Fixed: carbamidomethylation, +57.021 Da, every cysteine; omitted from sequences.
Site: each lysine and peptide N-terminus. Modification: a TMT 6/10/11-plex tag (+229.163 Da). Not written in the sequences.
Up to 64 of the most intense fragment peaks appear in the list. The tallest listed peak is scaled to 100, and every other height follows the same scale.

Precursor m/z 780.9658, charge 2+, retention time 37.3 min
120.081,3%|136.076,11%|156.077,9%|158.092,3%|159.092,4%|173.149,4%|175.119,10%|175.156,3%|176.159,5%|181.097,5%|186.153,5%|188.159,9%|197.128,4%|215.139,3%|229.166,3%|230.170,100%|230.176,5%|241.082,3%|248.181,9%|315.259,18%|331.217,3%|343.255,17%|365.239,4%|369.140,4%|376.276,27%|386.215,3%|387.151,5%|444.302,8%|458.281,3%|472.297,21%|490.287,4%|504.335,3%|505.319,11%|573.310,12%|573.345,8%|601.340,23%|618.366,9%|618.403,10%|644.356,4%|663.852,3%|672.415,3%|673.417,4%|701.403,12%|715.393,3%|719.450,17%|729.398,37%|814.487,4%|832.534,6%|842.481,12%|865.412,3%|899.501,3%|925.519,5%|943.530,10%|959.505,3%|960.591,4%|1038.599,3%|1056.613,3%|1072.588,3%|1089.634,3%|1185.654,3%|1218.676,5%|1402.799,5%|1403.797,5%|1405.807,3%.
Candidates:
1. IEEQITLEK, 50%
2. IEEQLTLEK, 50%
Assignments (best match): 376.276 -> y1 +K, 505.319 -> y2 +E, 618.403 -> y3 +L, 719.450 -> y4 +T, 832.534 -> y5 +I, 960.591 -> y6 +Q, 1089.634 -> y7 +E, 1218.676 -> y8 +E, 343.255 -> b1 +I, 472.297 -> b2 +E, 601.340 -> b3 +E, 729.398 -> b4 +Q, 842.481 -> b5 +I, 943.530 -> b6 +T, 1056.613 -> b7 +L, 1185.654 -> b8 +E, 925.519 -> b6-18, 1038.599 -> b7-18, 315.259 -> a1, 444.302 -> a2, 573.345 -> a3, 701.403 -> a4, 814.487 -> a5, 197.128 -> IT-18 internal, 215.139 -> IT internal, 369.140 -> EEQ-18 internal, 387.151 -> EEQ internal, 230.170 -> tag ion

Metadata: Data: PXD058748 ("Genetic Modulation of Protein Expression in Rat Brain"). Sample source (organism): Rattus norvegicus. Conditions of this sample: material: whole brain. The proteins had been digested by trypsin. Acquisition details: instrument Orbitrap Fusion, fragmentation HCD.